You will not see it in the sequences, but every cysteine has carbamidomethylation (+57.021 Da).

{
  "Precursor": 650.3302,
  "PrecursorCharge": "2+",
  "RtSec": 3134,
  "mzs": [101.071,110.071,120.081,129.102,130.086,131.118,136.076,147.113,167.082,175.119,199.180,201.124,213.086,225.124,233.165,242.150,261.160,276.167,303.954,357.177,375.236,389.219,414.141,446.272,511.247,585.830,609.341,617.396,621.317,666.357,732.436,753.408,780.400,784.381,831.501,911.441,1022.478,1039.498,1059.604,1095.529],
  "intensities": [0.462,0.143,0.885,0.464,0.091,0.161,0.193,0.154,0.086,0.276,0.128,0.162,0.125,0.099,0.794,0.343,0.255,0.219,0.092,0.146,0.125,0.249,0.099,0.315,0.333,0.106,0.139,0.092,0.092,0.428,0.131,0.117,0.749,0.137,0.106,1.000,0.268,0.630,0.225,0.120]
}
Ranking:
#1 FLQMNGYAVTR [almost certain]
Modifications: none
Matched intensity: 73%
Backbone bonds with an ion: 9 of 10
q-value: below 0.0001
Neutral mass: 1298.646 Da
Peak labels:
Q immonium	101.071
F immonium	120.081
Y immonium	136.076
y1	175.119
int(VT)	201.124
a2	233.165
int(LQ)	242.150
b2	261.160
y2	276.167
y3	375.236
b3	389.219
y4	446.272
y9-H2O++	511.247
y5	609.341
y6	666.357
y7	780.400
y8	911.441
y9-NH3	1022.478
y9	1039.498

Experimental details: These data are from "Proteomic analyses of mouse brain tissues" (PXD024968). The analysed material came from Mus musculus. Proteins were subjected to digestion with trypsin. Acquired on Q Exactive HF with HCD.